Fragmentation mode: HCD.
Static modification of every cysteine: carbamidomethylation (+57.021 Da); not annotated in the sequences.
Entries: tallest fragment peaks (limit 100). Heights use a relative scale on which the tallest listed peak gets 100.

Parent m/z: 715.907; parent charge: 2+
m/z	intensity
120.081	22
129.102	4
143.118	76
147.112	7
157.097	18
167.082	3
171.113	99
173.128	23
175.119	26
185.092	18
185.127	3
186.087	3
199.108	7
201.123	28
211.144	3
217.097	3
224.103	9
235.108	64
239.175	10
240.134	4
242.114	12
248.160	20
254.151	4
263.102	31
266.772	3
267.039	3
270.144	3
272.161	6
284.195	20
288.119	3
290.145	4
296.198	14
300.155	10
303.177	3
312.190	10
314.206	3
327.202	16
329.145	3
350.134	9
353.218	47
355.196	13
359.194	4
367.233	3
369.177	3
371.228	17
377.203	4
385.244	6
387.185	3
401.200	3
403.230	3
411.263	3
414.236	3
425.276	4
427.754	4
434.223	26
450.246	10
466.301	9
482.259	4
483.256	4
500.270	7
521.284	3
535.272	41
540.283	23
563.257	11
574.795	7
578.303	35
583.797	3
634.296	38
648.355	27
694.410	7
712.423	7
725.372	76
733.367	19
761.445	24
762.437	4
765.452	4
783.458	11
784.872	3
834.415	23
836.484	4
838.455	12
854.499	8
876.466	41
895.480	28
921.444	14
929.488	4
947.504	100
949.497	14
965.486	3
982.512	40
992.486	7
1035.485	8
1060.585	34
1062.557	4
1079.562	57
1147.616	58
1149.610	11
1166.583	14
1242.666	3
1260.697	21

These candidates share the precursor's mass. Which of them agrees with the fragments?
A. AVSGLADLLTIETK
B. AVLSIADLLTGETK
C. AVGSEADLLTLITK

B
Series b and y, matched ions: 5 for A, 16 for B and 4 for C.

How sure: very high
Fragment annotation:
y1-H2O	129.102
a2	143.118
y1	147.112
b2	171.113
LS-CO internal	173.128
IA internal	185.127
LS internal	201.123
y2	248.160
SIA-H2O internal	254.151
SIA internal	272.161
b3	284.195
TGE internal	288.119
LSI-H2O internal	296.198
IAD internal	300.155
LSI internal	314.206
b4-H2O	353.218
y3-H2O	359.194
b4	371.228
y3	377.203
LSIA internal	385.244
SIAD internal	387.185
LTGE internal	401.200
y4	434.223
b5-H2O	466.301
y5	535.272
y6	648.355
y7	761.445
b8-H2O	765.452
b8	783.458
y8	876.466
y9-H2O	929.488
y9	947.504
y10	1060.585
y11	1147.616
y12	1260.697